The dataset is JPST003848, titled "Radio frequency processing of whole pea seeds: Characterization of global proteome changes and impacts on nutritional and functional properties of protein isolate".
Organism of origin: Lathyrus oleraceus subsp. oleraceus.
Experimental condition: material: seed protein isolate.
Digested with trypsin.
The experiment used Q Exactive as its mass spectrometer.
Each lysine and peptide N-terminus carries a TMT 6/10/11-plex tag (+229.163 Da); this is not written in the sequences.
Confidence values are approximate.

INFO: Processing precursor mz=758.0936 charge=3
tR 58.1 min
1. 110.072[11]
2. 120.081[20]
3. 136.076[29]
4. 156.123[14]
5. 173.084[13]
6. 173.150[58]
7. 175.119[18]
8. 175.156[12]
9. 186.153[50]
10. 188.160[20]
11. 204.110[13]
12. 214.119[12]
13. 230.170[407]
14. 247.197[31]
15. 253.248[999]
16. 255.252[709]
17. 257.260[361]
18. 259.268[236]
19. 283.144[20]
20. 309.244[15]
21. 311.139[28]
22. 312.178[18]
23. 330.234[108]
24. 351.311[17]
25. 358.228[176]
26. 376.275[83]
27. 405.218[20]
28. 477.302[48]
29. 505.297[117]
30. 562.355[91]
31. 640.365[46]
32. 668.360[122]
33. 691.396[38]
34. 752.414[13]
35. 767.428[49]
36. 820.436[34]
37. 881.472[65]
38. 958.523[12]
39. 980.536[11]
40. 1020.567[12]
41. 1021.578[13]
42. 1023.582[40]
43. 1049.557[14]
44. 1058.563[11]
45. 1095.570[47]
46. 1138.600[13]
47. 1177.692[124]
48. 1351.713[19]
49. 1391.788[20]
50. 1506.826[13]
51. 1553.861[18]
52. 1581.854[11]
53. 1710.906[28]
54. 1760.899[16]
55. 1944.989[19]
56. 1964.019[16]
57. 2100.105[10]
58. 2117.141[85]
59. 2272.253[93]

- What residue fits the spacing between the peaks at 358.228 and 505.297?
  The interval measures 147.069 and matches phenylalanine (F), residue mass 147.068.

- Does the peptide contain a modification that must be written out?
  No.

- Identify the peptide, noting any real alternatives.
  1. QFYVNVDKEEWK - 99%

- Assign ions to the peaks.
  imm(F) 120.08
imm(Y) 136.08
intact tag 230.17
a(1) 330.23
b(1) 358.23
y(1) 376.28
a(2) 477.30
b(2) 505.30
y(2) 562.36
a(3) 640.37
b(3) 668.36
y(3) 691.40
precursor-NH3^3 752.41
b(4) 767.43
y(4) 820.44
b(5) 881.47
b(6) 980.54
b(7) 1095.57
y(5) 1177.69
y(7) 1391.79
a(9) 1553.86
b(9) 1581.85
b(10) 1710.91
precursor 2272.25

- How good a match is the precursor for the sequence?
  The theoretical value, m/z 758.0909, yields a relative error of +3.6 ppm.

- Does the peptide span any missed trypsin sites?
  1, C-terminal to K8.

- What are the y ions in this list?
  y1, y2, y3, y4, y5 and y7.

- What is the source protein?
  RNA helicase (KIW84_045836, A0A9D4XJK3, Pisum sativum), residues 324 to 335 (other genes whose proteins hold it: 2).